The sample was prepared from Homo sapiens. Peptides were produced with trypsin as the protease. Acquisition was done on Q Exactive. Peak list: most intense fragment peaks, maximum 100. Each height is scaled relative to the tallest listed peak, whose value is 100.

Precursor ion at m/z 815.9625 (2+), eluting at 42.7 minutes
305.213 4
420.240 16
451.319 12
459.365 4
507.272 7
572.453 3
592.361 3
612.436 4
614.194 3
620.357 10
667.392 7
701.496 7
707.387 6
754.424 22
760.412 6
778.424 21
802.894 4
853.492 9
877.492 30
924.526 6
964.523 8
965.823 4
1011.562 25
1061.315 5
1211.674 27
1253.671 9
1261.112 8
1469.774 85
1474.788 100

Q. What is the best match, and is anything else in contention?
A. (+304.21)-DSISAVSSEK(+304.21) (0.99)

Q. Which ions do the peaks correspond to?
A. 451.319 y1 | 667.392 y3 | 754.424 y4 | 853.492 y5 | 924.526 y6 | 1011.562 y7 | 1211.674 y9 | 420.240 b1 | 507.272 b2 | 620.357 b3 | 707.387 b4 | 778.424 b5 | 877.492 b6 | 964.523 b7 | 760.412 b5-H2O | 592.361 a3 | 305.213 intact tag

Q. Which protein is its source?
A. Microtubule-associated protein 1B (MAP1B, P46821), residues 1241 to 1250.